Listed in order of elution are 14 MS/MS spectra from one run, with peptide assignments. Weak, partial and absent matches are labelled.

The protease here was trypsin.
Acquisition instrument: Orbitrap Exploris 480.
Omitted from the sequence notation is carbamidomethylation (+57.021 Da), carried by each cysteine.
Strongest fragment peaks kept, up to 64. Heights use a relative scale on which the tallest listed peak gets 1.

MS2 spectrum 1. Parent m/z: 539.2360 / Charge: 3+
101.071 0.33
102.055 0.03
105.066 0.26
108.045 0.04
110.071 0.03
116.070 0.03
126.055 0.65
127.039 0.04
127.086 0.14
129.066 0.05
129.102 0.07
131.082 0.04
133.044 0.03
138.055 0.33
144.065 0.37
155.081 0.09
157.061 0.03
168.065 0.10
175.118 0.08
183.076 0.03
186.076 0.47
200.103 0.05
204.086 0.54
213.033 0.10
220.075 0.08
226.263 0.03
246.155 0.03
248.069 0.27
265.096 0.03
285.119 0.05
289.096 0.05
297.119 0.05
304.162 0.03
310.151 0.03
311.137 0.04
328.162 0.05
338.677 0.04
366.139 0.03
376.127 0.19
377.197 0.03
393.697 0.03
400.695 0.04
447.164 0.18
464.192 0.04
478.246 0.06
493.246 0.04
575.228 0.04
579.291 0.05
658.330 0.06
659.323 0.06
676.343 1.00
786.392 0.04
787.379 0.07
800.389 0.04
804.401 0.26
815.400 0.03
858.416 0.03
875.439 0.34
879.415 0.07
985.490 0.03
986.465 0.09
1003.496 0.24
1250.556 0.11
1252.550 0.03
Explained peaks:
mz,ion
101.071,immonium Q
133.044,immonium C(cam)
138.055,ox HexNAc fragment
144.065,ox HexNAc fragment
168.065,ox HexNAc-2H2O
175.118,y1
186.076,ox HexNAc-H2O
200.103,int QA
204.086,ox HexNAc
220.075,a2
246.155,y2
248.069,b2
289.096,int CQ
328.162,int QAQ
338.677,y6 2+
366.139,ox HexHexNAc
376.127,b3
377.197,y3
393.697,y7-H2O 2+
447.164,b4
478.246,y4
493.246,y9-H2O 2+
575.228,b5
579.291,y5
658.330,y6-H2O
659.323,y6-NH3
676.343,y6
786.392,y7-H2O
787.379,y7-NH3
804.401,y7
858.416,y8-NH3
875.439,y8
985.490,y9-H2O
986.465,y9-NH3
1003.496,y9
1250.556,Y0
Likeliest peptide: SCQAQPTTMAR and O-linked sugar of composition HexNAc1Hex1 (+365.132 Da), position not fixed by the fragments - probable
Precursor neutral mass: 1614.686 Da

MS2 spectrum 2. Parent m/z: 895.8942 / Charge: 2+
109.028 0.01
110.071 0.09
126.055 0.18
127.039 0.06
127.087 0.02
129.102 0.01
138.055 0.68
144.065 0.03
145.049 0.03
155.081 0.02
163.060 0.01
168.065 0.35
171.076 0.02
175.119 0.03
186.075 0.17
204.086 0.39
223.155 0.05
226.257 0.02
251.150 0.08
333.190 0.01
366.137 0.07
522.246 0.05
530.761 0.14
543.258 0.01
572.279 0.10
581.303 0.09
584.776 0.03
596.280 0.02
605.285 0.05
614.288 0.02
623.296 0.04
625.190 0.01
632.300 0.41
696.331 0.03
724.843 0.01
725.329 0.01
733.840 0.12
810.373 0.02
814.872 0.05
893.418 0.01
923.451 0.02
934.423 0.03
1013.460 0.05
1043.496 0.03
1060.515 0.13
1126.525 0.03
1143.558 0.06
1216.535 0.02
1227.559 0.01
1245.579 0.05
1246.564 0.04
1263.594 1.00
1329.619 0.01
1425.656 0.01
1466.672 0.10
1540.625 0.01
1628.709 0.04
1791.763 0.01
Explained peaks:
mz,ion
110.071,immonium H
138.055,ox HexNAc fragment
144.065,ox HexNAc fragment
168.065,ox HexNAc-2H2O
175.119,y1
186.075,ox HexNAc-H2O
204.086,ox HexNAc
223.155,a2
251.150,b2
333.190,y3
366.137,ox HexHexNAc
530.761,Y0 2+
581.303,y5
632.300,Y1 2+
696.331,y6
733.840,Y2 2+
810.373,y7
814.872,Y3 2+
923.451,y8
1060.515,Y0
1263.594,Y1
1466.672,Y2
Likeliest peptide: HLN(HexNAc2Hex2)DTFSAR - probable
Monoisotopic mass: 1789.7742 Da | Error: -0.2 ppm | Intensity explained: 78% | Precursor neutral mass: 1789.774 Da

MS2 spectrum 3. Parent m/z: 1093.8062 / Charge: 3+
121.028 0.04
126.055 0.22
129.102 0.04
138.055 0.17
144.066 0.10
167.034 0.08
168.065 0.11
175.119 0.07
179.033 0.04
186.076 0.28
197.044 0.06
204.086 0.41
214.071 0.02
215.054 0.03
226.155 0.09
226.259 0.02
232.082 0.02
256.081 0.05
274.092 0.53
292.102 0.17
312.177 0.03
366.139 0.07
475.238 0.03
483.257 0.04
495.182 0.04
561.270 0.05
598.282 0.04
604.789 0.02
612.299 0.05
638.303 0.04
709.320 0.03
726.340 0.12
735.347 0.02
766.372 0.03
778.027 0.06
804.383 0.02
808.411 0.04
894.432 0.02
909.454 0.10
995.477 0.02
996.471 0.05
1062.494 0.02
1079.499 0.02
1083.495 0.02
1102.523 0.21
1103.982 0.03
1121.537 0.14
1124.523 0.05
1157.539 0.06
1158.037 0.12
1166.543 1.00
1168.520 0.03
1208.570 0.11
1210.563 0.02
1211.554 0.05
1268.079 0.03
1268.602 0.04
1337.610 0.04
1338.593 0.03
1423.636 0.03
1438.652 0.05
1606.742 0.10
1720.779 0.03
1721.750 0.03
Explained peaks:
mz,ion
138.055,ox HexNAc fragment
144.066,ox HexNAc fragment
168.065,ox HexNAc-2H2O
175.119,y1
186.076,ox HexNAc-H2O
204.086,ox HexNAc
226.155,int PK
274.092,ox NeuAc-H2O
292.102,ox NeuAc
312.177,y2
366.139,ox HexHexNAc
475.238,y3
483.257,b5
561.270,y9 2+
598.282,int PKEEN
604.789,y10 2+
612.299,b6
638.303,y4
709.320,b7-NH3
726.340,b7
735.347,y19 3+
778.027,Y0 3+
808.411,y6
894.432,b9
909.454,y7
995.477,b10
1079.499,b20 2+
1102.523,y19 2+
1121.537,y9
1124.523,b11
1166.543,Y0 2+
1208.570,y10
1211.554,b12
1268.079,Y1 2+
1337.610,y11
1423.636,b14
1438.652,y12
1606.742,y14
1720.779,y15
Likeliest peptide: GAPKEENPATESPDTGLYYHR with O-linked sugar of composition HexNAc1Hex1NeuAc2 (+947.323 Da) (unlocalised) - probable
Precursor neutral mass: 3278.397 Da

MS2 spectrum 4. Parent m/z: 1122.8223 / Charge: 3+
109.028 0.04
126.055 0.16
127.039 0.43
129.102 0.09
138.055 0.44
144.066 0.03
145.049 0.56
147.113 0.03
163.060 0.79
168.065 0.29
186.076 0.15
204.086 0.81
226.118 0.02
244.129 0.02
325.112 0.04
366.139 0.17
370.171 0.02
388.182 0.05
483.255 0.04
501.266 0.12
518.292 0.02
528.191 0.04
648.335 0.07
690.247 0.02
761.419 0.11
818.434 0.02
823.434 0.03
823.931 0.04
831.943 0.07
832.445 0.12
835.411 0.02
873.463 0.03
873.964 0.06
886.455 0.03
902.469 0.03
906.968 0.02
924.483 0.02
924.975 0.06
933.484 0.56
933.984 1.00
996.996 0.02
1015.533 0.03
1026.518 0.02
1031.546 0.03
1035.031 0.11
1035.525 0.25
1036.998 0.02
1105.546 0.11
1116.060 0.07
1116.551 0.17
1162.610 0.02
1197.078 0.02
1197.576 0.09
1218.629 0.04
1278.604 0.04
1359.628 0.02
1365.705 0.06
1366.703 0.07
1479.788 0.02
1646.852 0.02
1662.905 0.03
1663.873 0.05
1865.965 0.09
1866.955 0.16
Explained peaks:
mz,ion
129.102,y1-H2O
138.055,ox HexNAc fragment
144.066,ox HexNAc fragment
147.113,y1
168.065,ox HexNAc-2H2O
186.076,ox HexNAc-H2O
204.086,ox HexNAc
244.129,int DK
366.139,ox HexHexNAc
370.171,b4-H2O
388.182,b4
483.255,b5-H2O
501.266,b5
518.292,y5
528.191,ox Hex2HexNAc
648.335,b6
761.419,b7
818.434,b8
831.943,Y0 2+
832.445,Y0 2+ iso1
902.469,y9
933.484,Y1 2+
933.984,Y1 2+ iso1
1031.546,b10
1162.610,y11
1197.078,Y4 2+
1197.576,Y4 2+ iso1
1865.965,Y1
1866.955,Y1 iso1
Likeliest peptide: SGDKIFIGNVN(HexNAc2Hex8)NSGLK via the M+1 peak - probable
Monoisotopic mass: 3364.4550 Da | Intensity explained: 57% | Precursor neutral mass: 3365.445 Da (M+1 peak)

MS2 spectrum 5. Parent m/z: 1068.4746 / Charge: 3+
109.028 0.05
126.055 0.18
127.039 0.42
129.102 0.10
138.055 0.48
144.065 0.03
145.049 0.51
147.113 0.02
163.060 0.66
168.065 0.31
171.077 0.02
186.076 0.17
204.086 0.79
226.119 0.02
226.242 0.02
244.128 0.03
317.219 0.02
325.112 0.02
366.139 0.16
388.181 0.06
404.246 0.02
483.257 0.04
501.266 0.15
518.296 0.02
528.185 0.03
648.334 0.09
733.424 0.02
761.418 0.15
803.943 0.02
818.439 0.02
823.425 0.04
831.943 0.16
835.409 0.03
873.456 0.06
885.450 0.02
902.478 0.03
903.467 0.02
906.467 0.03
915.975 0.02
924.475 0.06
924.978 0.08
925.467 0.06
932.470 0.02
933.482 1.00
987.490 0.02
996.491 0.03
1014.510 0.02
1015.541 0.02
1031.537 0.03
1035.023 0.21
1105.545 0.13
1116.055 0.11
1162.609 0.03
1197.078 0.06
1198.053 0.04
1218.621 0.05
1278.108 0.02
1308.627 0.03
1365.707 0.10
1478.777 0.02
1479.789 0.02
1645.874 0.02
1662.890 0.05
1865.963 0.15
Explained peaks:
mz,ion
129.102,y1-H2O
138.055,ox HexNAc fragment
144.065,ox HexNAc fragment
147.113,y1
168.065,ox HexNAc-2H2O
186.076,ox HexNAc-H2O
204.086,ox HexNAc
244.128,int DK
317.219,y3
366.139,ox HexHexNAc
388.181,b4
404.246,y4
483.257,b5-H2O
501.266,b5
518.296,y5
528.185,ox Hex2HexNAc
648.334,b6
733.424,a7
761.418,b7
818.439,b8
831.943,Y0 2+
885.450,y9-NH3
902.478,y9
932.470,b9
933.482,Y1 2+
1014.510,b10-NH3
1015.541,y10
1031.537,b10
1035.023,Y2 2+
1116.055,Y3 2+
1162.609,y11
1197.078,Y4 2+
1278.108,Y5 2+
1662.890,Y0
1865.963,Y1
Likeliest peptide: SGDKIFIGNVN(HexNAc2Hex7)NSGLK - probable
Monoisotopic mass: 3202.4022 Da | Error: -0.1 ppm | Intensity explained: 63% | Precursor neutral mass: 3202.402 Da

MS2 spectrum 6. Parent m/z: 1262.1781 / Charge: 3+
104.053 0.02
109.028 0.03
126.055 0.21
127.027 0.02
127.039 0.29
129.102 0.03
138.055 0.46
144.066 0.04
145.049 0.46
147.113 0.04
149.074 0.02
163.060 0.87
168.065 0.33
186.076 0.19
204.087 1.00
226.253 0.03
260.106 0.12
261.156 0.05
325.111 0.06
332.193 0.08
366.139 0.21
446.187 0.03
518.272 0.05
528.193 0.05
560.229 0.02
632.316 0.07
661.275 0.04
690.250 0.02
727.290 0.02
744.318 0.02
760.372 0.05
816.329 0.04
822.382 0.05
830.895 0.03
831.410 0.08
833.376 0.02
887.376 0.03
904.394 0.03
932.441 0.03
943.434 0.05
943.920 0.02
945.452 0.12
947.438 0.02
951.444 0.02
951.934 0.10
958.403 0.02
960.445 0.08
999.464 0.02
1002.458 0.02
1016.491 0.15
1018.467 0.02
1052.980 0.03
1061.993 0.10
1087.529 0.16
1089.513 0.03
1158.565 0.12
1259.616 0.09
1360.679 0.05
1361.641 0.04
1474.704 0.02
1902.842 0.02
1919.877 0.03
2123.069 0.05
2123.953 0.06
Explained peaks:
mz,ion
104.053,immonium M
129.102,y1-H2O
138.055,ox HexNAc fragment
144.066,ox HexNAc fragment
147.113,y1
168.065,ox HexNAc-2H2O
186.076,ox HexNAc-H2O
204.087,ox HexNAc
260.106,b2
261.156,y2
332.193,y3
366.139,ox HexHexNAc
446.187,b3
518.272,y4
528.193,ox Hex2HexNAc
560.229,b4
632.316,y5
661.275,b5
744.318,b6-H2O
760.372,y6
816.329,b7-NH3
822.382,y15-NH3 2+
830.895,y15 2+
831.410,y7
887.376,b8-NH3
904.394,b8
945.452,y8
958.403,b9-NH3
960.445,Y0 2+
999.464,y9-NH3
1016.491,y9
1061.993,Y1 2+
1087.529,y10
1158.565,y11
1259.616,y12
1474.704,y14
1919.877,Y0
Likeliest peptide: MQWN(HexNAc2Hex9)TTAAANAQNWANK - probable
Monoisotopic mass: 3783.5086 Da | Error: +1.0 ppm | Intensity explained: 61% | Precursor neutral mass: 3783.512 Da

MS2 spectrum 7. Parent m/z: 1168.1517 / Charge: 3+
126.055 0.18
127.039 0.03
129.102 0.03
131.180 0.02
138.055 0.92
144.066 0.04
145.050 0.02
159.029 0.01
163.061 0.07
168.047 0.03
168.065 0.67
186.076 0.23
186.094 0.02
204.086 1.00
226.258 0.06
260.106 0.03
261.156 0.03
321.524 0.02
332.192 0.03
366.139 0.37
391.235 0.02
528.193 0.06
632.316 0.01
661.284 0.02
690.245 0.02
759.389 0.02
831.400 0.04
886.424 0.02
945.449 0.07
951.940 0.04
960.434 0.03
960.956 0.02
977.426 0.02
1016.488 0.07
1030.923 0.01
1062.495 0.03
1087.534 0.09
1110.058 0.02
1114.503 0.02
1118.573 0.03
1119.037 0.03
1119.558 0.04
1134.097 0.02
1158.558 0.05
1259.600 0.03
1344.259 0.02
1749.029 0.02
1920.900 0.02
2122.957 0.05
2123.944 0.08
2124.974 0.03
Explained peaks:
mz,ion
129.102,y1-H2O
138.055,ox HexNAc fragment
144.066,ox HexNAc fragment
168.065,ox HexNAc-2H2O
186.076,ox HexNAc-H2O
204.086,ox HexNAc
260.106,b2
261.156,y2
332.192,y3
366.139,ox HexHexNAc
528.193,ox Hex2HexNAc
632.316,y5
661.284,b5
831.400,y7
886.424,y16-NH3 2+
945.449,y8
960.434,Y0 2+
1016.488,y9
1087.534,y10
1158.558,y11
1259.600,y12
2122.957,Y1
2123.944,Y1 iso1
Likeliest peptide: MQWN(HexNAc3Hex6)TTAAANAQNWANK via the M+1 peak - probable
Monoisotopic mass: 3500.4295 Da | Intensity explained: 82% | Precursor neutral mass: 3501.433 Da (M+1 peak)

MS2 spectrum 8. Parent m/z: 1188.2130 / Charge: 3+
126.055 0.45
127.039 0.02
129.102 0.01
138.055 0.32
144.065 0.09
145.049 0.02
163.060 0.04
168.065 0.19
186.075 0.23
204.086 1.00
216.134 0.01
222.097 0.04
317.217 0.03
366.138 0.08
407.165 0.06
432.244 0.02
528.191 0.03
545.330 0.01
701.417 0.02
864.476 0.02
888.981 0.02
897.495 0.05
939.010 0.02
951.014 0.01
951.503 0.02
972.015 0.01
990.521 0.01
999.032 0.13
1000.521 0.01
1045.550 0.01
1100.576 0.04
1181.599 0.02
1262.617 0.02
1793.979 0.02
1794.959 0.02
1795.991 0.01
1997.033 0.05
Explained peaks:
mz,ion
129.102,y1-H2O
138.055,ox HexNAc fragment
144.065,ox HexNAc fragment
168.065,ox HexNAc-2H2O
186.075,ox HexNAc-H2O
204.086,ox HexNAc
216.134,int SK
317.217,y3
366.138,ox HexHexNAc
432.244,y4
528.191,ox Hex2HexNAc
545.330,y5
701.417,y7
864.476,y8
897.495,Y0 2+
999.032,Y1 2+
1100.576,Y2 2+
1181.599,Y3 2+
1262.617,Y4 2+
1793.979,Y0
Likeliest peptide: IISKNCTLYGVLDIGK carrying about 1769 Da of N-glycan of unsettled composition - probable
Precursor neutral mass: 3561.617 Da

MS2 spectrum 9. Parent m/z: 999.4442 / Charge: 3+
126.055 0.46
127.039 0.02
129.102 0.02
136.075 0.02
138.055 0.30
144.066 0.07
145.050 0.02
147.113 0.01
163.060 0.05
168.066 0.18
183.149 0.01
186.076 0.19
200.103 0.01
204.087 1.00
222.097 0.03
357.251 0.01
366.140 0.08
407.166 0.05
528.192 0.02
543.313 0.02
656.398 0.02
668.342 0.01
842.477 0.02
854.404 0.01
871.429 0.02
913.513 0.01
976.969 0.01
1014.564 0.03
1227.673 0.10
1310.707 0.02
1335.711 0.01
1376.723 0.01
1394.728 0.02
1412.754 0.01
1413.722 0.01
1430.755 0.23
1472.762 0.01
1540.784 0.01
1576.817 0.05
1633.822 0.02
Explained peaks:
mz,ion
129.102,y1-H2O
138.055,ox HexNAc fragment
144.066,ox HexNAc fragment
147.113,y1
168.066,ox HexNAc-2H2O
186.076,ox HexNAc-H2O
204.087,ox HexNAc
357.251,y3
366.140,ox HexHexNAc
528.192,ox Hex2HexNAc
543.313,y5
656.398,y6
668.342,b6-NH3
842.477,y7
854.404,b8-NH3
871.429,b8
913.513,y8
1014.564,y9
1227.673,Y0
1430.755,Y1
1576.817,Y1+Fuc
1633.822,Y2
Likeliest peptide: N(HexNAc4Hex5Fuc1)VTAWLGEPLK - probable
Monoisotopic mass: 2995.3054 Da | Error: +1.8 ppm | Intensity explained: 75% | Precursor neutral mass: 2995.311 Da

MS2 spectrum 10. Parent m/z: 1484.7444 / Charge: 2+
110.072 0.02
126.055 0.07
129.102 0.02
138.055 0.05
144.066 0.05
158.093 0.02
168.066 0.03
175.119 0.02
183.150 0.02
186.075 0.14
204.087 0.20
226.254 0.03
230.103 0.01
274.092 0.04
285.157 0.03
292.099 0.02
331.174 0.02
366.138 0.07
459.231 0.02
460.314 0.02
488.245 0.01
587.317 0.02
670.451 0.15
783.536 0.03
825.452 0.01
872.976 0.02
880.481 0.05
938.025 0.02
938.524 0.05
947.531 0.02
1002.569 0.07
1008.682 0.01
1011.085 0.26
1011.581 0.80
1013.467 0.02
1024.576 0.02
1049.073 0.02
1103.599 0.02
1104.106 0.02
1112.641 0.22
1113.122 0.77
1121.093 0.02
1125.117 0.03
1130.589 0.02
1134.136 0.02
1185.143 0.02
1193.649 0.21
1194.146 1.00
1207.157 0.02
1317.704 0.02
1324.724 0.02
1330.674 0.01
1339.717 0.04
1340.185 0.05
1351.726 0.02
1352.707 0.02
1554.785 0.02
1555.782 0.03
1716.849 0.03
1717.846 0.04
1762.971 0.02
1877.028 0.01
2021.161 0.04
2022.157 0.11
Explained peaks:
mz,ion
129.102,y1-H2O
138.055,ox HexNAc fragment
144.066,ox HexNAc fragment
168.066,ox HexNAc-2H2O
186.075,ox HexNAc-H2O
204.087,ox HexNAc
274.092,ox NeuAc-H2O
292.099,ox NeuAc
331.174,b3
366.138,ox HexHexNAc
459.231,b4
460.314,y4
670.451,y6
783.536,y7
872.976,b16-NH3 2+
938.025,b17 2+
1008.682,y9
1011.085,Y0 2+
1013.467,b9
1351.726,b12
2021.161,Y0
Likeliest peptide: SSRQPQSQNPKLPLSILK, carrying O-linked sugar of composition HexNAc1Hex1NeuAc2 (+947.323 Da) at an undetermined site - probable
Precursor neutral mass: 2967.474 Da

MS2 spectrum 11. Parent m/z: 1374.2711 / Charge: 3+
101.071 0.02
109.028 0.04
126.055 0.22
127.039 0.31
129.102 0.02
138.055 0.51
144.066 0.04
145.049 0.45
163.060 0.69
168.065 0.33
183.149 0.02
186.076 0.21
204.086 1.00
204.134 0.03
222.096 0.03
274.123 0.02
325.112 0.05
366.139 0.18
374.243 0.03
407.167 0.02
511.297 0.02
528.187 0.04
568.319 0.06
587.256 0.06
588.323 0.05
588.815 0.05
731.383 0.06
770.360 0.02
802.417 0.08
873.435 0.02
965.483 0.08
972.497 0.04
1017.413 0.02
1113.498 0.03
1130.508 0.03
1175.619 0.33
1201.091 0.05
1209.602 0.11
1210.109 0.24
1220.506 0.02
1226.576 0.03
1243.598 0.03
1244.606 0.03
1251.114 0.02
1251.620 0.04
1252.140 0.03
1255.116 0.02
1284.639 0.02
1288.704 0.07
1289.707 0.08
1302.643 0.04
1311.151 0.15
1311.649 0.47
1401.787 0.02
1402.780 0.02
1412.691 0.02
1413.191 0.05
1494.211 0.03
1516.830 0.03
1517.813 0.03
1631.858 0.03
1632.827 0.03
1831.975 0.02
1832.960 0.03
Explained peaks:
mz,ion
101.071,immonium Q
129.102,y1-H2O
138.055,ox HexNAc fragment
144.066,ox HexNAc fragment
168.065,ox HexNAc-2H2O
186.076,ox HexNAc-H2O
204.086,ox HexNAc
204.134,y2
274.123,b2
366.139,ox HexHexNAc
374.243,y4
511.297,y5
528.187,ox Hex2HexNAc
568.319,y6
587.256,b5
588.323,y11 2+
731.383,y7
770.360,b7-NH3
802.417,y8
965.483,y9
1017.413,b9
1113.498,b10-NH3
1130.508,b10
1175.619,y11
1209.602,Y0 2+
1210.109,Y0 2+ iso1
1226.576,b11-NH3
1243.598,b11
1244.606,b11 iso1
1288.704,y12
1289.707,y12 iso1
1311.151,Y1 2+
1311.649,Y1 2+ iso1
1401.787,y13
1402.780,y13 iso1
1412.691,Y2 2+
1413.191,Y2 2+ iso1
1516.830,y14
1631.858,y15
1831.975,y17
Likeliest peptide: LCQN(HexNAc2Hex8)ASLDDILPIYAYGHAVGK - probable
Monoisotopic mass: 4119.7863 Da | Error: +1.3 ppm | Intensity explained: 67% | Precursor neutral mass: 4119.791 Da

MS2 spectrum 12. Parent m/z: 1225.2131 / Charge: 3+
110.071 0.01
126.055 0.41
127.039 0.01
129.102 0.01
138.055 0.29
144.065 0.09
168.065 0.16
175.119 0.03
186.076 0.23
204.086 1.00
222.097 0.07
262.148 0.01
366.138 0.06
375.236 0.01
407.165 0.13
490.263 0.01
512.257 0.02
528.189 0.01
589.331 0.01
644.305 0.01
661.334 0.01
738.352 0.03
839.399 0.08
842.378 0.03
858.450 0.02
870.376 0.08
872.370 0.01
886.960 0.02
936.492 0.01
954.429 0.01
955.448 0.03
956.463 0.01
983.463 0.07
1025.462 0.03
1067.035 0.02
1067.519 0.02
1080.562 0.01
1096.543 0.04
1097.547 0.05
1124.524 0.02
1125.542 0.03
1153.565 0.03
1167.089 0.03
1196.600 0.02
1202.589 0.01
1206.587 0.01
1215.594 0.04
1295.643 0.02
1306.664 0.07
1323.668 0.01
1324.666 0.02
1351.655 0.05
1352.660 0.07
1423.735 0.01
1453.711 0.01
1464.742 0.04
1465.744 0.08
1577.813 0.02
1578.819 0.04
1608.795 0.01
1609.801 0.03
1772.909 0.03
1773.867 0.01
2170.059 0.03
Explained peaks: -
Likeliest peptide: unknown
Precursor neutral mass: 3672.617 Da

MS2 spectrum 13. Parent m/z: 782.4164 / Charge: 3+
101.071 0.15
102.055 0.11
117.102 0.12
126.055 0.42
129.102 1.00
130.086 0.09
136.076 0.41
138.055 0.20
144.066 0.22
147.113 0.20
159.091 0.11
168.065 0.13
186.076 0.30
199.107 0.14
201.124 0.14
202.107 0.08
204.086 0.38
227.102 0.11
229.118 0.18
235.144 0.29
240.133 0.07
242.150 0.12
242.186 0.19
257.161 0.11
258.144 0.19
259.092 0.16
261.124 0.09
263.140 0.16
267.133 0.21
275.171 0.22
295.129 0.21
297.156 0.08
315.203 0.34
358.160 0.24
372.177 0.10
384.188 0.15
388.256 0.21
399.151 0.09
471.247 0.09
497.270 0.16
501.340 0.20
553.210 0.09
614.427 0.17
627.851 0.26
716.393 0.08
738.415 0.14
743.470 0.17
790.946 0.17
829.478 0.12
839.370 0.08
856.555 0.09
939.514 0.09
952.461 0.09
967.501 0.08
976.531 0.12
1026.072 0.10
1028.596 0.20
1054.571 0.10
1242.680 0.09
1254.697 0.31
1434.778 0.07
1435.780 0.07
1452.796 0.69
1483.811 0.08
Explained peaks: -
Likeliest peptide: unassigned
Precursor neutral mass: 2344.227 Da

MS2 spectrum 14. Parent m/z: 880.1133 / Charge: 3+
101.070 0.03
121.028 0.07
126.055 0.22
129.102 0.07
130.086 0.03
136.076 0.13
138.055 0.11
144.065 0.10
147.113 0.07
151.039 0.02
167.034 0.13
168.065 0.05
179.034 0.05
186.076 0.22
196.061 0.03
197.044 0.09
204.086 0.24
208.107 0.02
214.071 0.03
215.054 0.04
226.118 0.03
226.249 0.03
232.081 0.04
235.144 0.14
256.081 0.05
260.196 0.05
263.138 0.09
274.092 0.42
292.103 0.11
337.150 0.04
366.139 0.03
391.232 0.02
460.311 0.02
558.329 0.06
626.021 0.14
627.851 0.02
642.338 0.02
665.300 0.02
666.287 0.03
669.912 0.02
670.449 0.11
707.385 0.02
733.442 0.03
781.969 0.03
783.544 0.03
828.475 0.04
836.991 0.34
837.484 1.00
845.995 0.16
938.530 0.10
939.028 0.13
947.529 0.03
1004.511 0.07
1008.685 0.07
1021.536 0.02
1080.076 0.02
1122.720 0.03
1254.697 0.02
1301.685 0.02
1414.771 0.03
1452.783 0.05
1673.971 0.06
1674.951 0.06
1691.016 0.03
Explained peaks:
mz,ion
101.070,a1
129.102,y1-H2O
130.086,y1-NH3
138.055,ox HexNAc fragment
144.065,ox HexNAc fragment
147.113,y1
168.065,ox HexNAc-2H2O
186.076,ox HexNAc-H2O
204.086,ox HexNAc
208.107,b2-H2O
226.118,b2
260.196,y2
274.092,ox NeuAc-H2O
292.103,ox NeuAc
337.150,b3-NH3
366.139,ox HexHexNAc
460.311,y4
665.300,b6-H2O
666.287,b6-NH3
670.449,y6
707.385,b13-H2O 2+
733.442,y13 2+
781.969,y14 2+
783.544,y7
845.995,Y0 2+
947.529,Y1 2+
1004.511,b9-NH3
1008.685,y9
1021.536,b9
1122.720,y10
1301.685,b12-NH3
1414.771,b13-NH3
Likeliest peptide: QPQSQNPKLPLSILK and O-linked sugar of composition HexNAc1Hex1NeuAc2 (+947.323 Da), position not fixed by the fragments - probable
Precursor neutral mass: 2637.318 Da